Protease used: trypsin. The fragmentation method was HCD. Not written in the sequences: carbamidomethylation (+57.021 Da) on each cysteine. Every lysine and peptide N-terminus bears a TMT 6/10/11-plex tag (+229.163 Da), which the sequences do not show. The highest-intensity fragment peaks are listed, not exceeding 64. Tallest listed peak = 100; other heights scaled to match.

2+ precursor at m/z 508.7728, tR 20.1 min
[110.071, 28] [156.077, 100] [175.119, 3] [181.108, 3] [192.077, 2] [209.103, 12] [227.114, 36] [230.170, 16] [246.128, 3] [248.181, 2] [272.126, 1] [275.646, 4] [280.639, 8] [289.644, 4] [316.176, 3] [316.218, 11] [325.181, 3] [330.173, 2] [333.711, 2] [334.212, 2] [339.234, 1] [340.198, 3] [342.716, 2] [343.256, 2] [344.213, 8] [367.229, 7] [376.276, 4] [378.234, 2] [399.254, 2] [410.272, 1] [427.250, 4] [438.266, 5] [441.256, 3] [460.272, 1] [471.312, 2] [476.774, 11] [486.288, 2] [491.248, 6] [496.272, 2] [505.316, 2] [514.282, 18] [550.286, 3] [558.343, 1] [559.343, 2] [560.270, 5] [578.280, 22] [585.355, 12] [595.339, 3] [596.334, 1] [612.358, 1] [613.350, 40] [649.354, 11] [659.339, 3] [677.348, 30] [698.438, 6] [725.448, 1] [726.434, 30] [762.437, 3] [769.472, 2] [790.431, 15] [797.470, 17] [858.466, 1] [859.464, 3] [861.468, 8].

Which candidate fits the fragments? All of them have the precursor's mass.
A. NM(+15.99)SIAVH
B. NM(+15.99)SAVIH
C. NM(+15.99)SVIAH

Answer: C
Tally of matched b and y ions: 5 for A, 5 for B and 9 for C.

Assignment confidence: near certain, 99%
Peak assignments: 110.071 Imm-H | 156.077 y1 | 209.103 y2-H2O | 227.114 y2 | 230.170 cleaved tag | 316.218 a1 | 340.198 y3 | 344.213 b1 | 427.250 b2-CH4SO | 476.774 p-CH4SO^2 | 491.248 b2 | 514.282 b3-CH4SO | 550.286 a3 | 560.270 b3-H2O | 578.280 b3 | 613.350 b4-CH4SO | 649.354 a4 | 659.339 b4-H2O | 677.348 b4 | 726.434 b5-CH4SO | 762.437 a5 | 790.431 b5 | 797.470 b6-CH4SO | 861.468 b6